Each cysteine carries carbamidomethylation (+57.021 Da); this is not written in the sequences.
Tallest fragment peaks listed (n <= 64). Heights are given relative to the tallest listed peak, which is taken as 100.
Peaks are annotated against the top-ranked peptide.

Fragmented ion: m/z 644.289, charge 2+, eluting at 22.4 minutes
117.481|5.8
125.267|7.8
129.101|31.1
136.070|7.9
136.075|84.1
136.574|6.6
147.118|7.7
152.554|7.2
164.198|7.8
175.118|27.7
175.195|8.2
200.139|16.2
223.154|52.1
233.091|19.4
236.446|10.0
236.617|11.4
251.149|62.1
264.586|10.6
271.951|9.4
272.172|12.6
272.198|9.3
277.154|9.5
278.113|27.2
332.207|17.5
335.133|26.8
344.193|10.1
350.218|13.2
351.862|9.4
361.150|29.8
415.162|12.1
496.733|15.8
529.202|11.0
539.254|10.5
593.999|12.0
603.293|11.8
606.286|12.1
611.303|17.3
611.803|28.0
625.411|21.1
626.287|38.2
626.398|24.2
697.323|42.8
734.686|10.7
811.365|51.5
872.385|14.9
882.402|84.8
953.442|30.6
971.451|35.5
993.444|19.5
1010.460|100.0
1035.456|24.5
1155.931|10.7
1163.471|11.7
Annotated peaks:
- 175.12: y1+ +R
- 539.25: y4+ +W(kyn)SS
- 626.29: y5+ +S
- 697.32: y6+ +A
- 811.37: y7+ +N
- 882.40: y8+ +A
- 953.44: y9+ +A
- 1010.46: y10+ +G
- 278.11: b2+ +YN
- 335.13: b3+ +G
- 496.73: y10-H2O++
- 136.08: Y immonium
Match: YNGAANASW(kyn)SSR 85%; or none of these 15%
Mods: oxidation to kynurenine on W9
Theoretical neutral mass: 1286.5640 Da
Bonds covered: 8 of 11
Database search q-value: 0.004
From protein: Succinate dehydrogenase (Or fumarate reductase) cytochrome b subunit, b558 family (Fjoh_0677, A5FM53)
Residues: 95-106
Taxon: Flavobacterium johnsoniae
Precursor neutral mass: 1286.563 Da
Order not fixed by the main ion series: Y1-N2, W9-S11

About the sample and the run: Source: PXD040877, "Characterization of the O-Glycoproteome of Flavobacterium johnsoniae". Origin (species): Flavobacterium johnsoniae UW101. Proteins were digested with trypsin. The data come from Orbitrap Fusion Lumos.